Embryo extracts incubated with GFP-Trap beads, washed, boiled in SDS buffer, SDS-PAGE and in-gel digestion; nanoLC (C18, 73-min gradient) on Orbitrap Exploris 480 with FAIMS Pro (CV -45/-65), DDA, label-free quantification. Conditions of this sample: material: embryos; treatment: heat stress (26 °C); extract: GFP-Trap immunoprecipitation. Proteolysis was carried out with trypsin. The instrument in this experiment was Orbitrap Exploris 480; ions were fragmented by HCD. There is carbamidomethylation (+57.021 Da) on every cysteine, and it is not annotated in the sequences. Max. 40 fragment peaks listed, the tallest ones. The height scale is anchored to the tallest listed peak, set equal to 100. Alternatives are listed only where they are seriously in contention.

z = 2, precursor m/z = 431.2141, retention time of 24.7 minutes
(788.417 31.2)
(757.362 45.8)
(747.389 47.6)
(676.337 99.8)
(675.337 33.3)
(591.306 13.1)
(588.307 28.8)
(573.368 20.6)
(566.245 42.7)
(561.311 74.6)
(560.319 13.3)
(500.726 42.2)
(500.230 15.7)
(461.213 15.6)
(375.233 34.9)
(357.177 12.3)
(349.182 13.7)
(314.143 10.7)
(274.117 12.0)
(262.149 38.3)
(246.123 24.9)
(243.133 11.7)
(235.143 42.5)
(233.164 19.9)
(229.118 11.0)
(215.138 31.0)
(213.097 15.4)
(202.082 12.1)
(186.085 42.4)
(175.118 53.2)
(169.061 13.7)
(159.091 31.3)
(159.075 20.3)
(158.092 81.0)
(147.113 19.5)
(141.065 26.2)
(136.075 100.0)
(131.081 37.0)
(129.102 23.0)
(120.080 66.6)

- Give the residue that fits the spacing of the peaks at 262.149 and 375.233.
  Observed difference: 113.084. Matching residue: leucine or isoleucine (L/I). Residue mass: 113.084.

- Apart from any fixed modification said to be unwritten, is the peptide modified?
  The answer is no.

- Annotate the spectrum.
  * 175.118 = y1
* 262.149 = y2
* 375.233 = y3
* 561.311 = y4
* 676.337 = y5
* 186.085 = b2
* 169.061 = b2-NH3
* 158.092 = a2
* 159.091 = immonium W

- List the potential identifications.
  NADWISR
How sure: 99%

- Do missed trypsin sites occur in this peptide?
  None were missed.

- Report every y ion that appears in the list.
  y1, y2, y3, y4 and y5.

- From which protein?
  Ubiquitin conjugation factor E4 ufd-2 (ufd-2, Q09349), residues 599 to 605.

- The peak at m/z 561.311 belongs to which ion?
  The ion y4 gives the peak at m/z 561.311; it corresponds to the last 4 residues (WISR), charge 1+.